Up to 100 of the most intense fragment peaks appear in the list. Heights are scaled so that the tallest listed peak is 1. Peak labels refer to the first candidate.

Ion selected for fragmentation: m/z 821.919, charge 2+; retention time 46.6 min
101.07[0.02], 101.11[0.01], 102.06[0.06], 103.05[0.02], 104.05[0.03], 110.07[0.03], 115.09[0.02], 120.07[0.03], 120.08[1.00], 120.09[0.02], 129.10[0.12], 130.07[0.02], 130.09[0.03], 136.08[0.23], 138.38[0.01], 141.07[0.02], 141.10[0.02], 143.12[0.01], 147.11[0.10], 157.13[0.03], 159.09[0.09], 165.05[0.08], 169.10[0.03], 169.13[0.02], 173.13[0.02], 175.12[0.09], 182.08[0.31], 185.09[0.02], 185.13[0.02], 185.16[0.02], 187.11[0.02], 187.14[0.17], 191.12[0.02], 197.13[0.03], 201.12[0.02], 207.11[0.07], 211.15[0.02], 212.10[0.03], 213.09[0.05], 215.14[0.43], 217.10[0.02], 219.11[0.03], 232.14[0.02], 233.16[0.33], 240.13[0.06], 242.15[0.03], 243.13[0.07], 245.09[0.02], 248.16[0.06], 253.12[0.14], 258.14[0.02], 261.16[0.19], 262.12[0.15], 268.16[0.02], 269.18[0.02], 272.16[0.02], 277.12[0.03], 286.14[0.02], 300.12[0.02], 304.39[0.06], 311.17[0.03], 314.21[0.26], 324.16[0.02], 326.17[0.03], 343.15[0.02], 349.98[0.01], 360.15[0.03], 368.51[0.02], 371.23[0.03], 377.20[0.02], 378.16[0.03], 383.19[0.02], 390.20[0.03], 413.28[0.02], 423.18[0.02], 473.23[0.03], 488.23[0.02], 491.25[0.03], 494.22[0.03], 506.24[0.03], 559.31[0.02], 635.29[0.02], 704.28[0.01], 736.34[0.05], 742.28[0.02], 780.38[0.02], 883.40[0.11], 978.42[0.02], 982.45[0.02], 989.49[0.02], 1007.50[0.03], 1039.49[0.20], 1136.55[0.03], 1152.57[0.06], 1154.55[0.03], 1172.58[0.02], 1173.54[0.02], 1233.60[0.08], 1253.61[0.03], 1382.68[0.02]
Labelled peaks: 102.06 imm. E, 120.08 imm. F, 129.10 y1-H2O, 130.09 y1-NH3, 147.11 y1, 233.16 a2, 248.16 y2, 261.16 b2, 272.16 internal-TLG, 360.15 internal-FET-H2O, 377.20 y3, 378.16 internal-FET, 390.20 b3, 473.23 b4-H2O, 488.23 y4-H2O, 491.25 b4, 506.24 y4, 635.29 y5, 736.34 y6, 883.40 y7, 1039.49 y9, 1152.57 y10, 1253.61 y11, 1382.68 y12
Peptide candidates:
#1 LFETLGVFTEEETK: 0.90
Elemental formula: C75H115N15O26; Calculated mass: 1641.8138 Da; Intensity explained: 42%; Bonds covered: 11 of 13; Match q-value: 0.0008; Neutral mass: 1641.823 Da

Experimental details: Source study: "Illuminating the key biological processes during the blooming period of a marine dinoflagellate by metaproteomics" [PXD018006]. Species of origin: Prorocentrum donghaiense. Experimental condition: material: cells (field phytoplankton); setting: coastal sea, dinoflagellate bloom area; extract: tryptic peptides, high-pH reversed-phase fraction. Proteolysis: trypsin. The spectra come from Q Exactive HF, and fragmentation was by HCD.